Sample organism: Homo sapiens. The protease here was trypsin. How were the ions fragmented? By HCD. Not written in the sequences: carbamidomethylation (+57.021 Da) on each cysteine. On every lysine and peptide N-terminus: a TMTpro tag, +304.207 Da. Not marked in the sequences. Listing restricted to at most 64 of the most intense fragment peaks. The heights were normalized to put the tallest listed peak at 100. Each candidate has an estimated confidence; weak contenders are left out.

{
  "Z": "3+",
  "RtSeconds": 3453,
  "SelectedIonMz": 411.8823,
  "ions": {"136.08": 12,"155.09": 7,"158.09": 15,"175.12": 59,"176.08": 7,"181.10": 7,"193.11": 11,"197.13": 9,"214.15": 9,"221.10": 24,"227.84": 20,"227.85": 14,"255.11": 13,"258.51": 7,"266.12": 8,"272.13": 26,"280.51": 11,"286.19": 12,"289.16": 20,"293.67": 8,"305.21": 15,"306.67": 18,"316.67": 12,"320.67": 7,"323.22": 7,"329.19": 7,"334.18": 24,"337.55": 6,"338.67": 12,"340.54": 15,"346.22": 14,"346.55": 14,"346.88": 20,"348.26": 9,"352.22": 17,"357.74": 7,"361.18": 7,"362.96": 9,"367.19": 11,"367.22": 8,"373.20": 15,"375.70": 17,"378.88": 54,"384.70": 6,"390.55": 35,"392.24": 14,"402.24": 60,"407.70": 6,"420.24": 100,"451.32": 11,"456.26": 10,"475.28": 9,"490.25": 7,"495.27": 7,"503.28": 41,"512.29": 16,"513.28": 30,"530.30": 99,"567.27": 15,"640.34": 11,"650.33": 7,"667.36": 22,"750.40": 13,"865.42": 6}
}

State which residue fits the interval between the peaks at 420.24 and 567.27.
They sit 147.03 apart, and that matches methionine (M) with oxidation (residue mass 147.04).

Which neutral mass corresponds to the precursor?
Neutral mass: 1232.625 Da; formula: (m/z − 1.00728) × 3.

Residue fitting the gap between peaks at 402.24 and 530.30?
Taking the difference yields 128.06, in agreement with glutamine (Q), residue mass 128.06.

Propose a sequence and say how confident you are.
DM(ox)HQINR (very high, 99%)

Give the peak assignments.
| m/z | ion |
|---|---|
| 158.09 | y(1)-NH3 |
| 175.12 | y(1) |
| 266.12 | int. HQ |
| 272.13 | y(2)-NH3 |
| 289.16 | y(2) |
| 305.21 | intact tag |
| 334.18 | y(5)^2 |
| 375.70 | y(6)-CH4SO^2 |
| 390.55 | p-CH4SO^3 |
| 392.24 | a(1) |
| 402.24 | y(3) |
| 407.70 | y(6)^2 |
| 420.24 | b(1) |
| 503.28 | b(2)-CH4SO |
| 512.29 | y(4)-H2O |
| 513.28 | y(4)-NH3 |
| 530.30 | y(4) |
| 567.27 | b(2) |
| 640.34 | b(3)-CH4SO |
| 650.33 | y(5)-NH3 |
| 667.36 | y(5) |
| 750.40 | y(6)-CH4SO |

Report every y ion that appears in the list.
y1, y2, y3, y4, y5 and y6.

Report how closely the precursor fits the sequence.
Taking 411.8825 as the calculated m/z, the error equals -0.5 ppm.